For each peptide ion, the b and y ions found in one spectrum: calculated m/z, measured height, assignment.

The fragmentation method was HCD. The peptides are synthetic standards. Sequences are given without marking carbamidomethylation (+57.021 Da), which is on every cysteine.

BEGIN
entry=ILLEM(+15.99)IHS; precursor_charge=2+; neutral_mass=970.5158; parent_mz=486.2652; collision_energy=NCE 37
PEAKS
227.18  71 (b2)
243.11  100 (y2)
356.19  34 (y3)
632.27  22 (y5)
745.35  35 (y6)
858.44  16 (y7)
END

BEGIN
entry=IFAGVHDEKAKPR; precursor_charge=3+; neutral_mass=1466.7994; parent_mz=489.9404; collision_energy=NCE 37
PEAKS
175.12  30 (y1)
261.16  16 (b2)
272.17  31 (y2)
400.27  13 (y3)
422.24  5 (y7²⁺)
471.30  28 (y4)
490.77  100 (y8²⁺)
540.30  10 (y9²⁺)
568.81  38 (y10²⁺)
599.40  23 (y5)
604.33  79 (y11²⁺)
677.86  39 (y12²⁺)
728.44  41 (y6)
843.47  64 (y7)
980.53  33 (y8)
1136.62  3 (y10)
END

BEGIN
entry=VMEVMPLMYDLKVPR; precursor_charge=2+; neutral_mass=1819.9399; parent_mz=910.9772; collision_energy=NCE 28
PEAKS
231.12  15 (b2)
272.17  14 (y2)
360.16  46 (b3)
371.24  7 (y3)
459.23  37 (b4)
499.34  3 (y4)
590.27  12 (b5)
612.42  9 (y5)
616.35  40 (y10²⁺)
681.87  21 (y11²⁺)
727.45  4 (y6)
731.40  7 (y12²⁺)
795.92  10 (y13²⁺)
861.44  6 (y14²⁺)
890.51  12 (y7)
1021.55  11 (y8)
1094.51  1 (b9)
1134.63  6 (y9)
1231.69  100 (y10)
1362.73  24 (y11)
1461.80  6 (y12)
1549.78  2 (b13)
END

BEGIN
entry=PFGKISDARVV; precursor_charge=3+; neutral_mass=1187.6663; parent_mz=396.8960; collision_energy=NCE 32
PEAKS
118.09  4 (y1)
215.63  2 (b4²⁺)
217.15  2 (y2)
245.13  9 (b2)
272.17  1 (b5²⁺)
302.15  7 (b3)
373.26  5 (y3)
430.24  4 (b4)
444.29  100 (y4)
472.78  10 (y9²⁺)
546.31  14 (y10²⁺)
559.32  32 (y5)
646.35  99 (y6)
759.44  63 (y7)
887.53  4 (y8)
944.55  6 (y9)
END

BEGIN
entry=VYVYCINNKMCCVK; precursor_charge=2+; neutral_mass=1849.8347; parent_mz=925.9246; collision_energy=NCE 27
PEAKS
147.11  13 (y1)
246.18  12 (y2)
263.14  100 (b2)
362.21  37 (b3)
406.21  14 (y3)
525.27  6 (b4)
566.24  24 (y4)
663.79  29 (y10²⁺)
685.30  7 (b5)
697.28  26 (y5)
745.32  65 (y11²⁺)
794.86  59 (y12²⁺)
798.39  7 (b6)
825.38  8 (y6)
876.39  29 (y13²⁺)
939.42  17 (y7)
1053.46  35 (y8)
1166.55  32 (y9)
1326.58  40 (y10)
1445.64  9 (b11)
1489.64  38 (y11)
1588.71  7 (y12)
END

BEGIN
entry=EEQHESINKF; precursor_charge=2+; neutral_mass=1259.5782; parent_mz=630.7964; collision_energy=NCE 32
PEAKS
166.09  31 (y1)
259.09  20 (b2)
294.18  100 (y2)
370.65  4 (b6²⁺)
387.15  16 (b3)
408.22  43 (y3)
437.72  22 (y7²⁺)
501.75  14 (y8²⁺)
521.31  8 (y4)
524.21  48 (b4)
548.26  43 (b9²⁺)
566.28  12 (y9²⁺)
608.34  38 (y5)
653.25  79 (b5)
737.38  38 (y6)
740.28  85 (b6)
853.37  60 (b7)
874.44  61 (y7)
967.41  96 (b8)
1002.50  11 (y8)
1095.51  8 (b9)
1131.54  2 (y9)
END

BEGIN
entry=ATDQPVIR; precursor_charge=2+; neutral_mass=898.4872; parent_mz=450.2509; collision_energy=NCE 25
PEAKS
173.09  27 (b2)
175.12  8 (y1)
242.67  3 (y4²⁺)
288.12  5 (b3)
288.20  4 (y2)
306.70  2 (y5²⁺)
364.21  3 (y6²⁺)
387.27  3 (y3)
414.73  8 (y7²⁺)
416.18  8 (b4)
484.32  100 (y4)
612.38  25 (y5)
727.41  63 (y6)
828.46  5 (y7)
END

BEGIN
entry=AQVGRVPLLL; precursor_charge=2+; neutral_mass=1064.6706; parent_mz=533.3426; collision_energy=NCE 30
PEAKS
132.10  42 (y1)
200.10  67 (b2)
245.19  44 (y2)
299.17  8 (b3)
306.18  5 (b6²⁺)
354.71  20 (b7²⁺)
411.25  16 (b8²⁺)
455.32  8 (y4)
467.80  14 (b9²⁺)
512.29  8 (b5)
611.36  18 (b6)
767.51  42 (y7)
821.50  100 (b8)
866.58  88 (y8)
934.58  37 (b9)
END